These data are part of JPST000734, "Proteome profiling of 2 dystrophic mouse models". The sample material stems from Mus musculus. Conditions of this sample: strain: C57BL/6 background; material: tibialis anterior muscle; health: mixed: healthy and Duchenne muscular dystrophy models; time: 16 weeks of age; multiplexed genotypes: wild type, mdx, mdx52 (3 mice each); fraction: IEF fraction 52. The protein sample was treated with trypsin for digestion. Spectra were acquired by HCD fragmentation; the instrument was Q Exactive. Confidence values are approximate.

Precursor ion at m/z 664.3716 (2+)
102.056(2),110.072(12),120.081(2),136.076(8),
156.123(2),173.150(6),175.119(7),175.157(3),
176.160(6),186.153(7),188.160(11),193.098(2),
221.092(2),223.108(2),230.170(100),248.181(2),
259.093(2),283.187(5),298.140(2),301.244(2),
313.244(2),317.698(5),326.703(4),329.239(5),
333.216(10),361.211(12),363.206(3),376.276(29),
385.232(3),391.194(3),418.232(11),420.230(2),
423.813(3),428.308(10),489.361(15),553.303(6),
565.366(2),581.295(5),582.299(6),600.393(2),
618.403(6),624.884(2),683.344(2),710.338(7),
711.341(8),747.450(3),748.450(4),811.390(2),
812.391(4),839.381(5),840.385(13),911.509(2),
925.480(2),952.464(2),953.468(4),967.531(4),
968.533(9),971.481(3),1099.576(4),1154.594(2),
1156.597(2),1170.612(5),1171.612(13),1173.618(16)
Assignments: 102.056 is immonium E | 136.076 is immonium Y | 230.170 is whole tag | 333.216 is a(1)+ | 361.211 is b(1)+ | 376.276 is y(1)+ | 418.232 is b(2)+ | 489.361 is y(2)+ | 553.303 is a(3)+ | 581.295 is b(3)+ | 600.393 is y(3)-H2O+ | 618.403 is y(3)+ | 710.338 is b(4)+ | 747.450 is y(4)+ | 811.390 is a(5)+ | 839.381 is b(5)+ | 952.464 is b(6)+ | 967.531 is y(6)+
Leading candidate: [TMT6plex]-MGYEELK[TMT6plex]
Match probability: 99%
Runners-up: none
Calculated mass: 1326.7259 Da
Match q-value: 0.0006
Source protein: Nebulin (Neb, A0A571BF58)
Protein positions: 2512-2518
Species: Mus musculus
Observed mass: 1326.729 Da
Order not fixed by the main ion series: none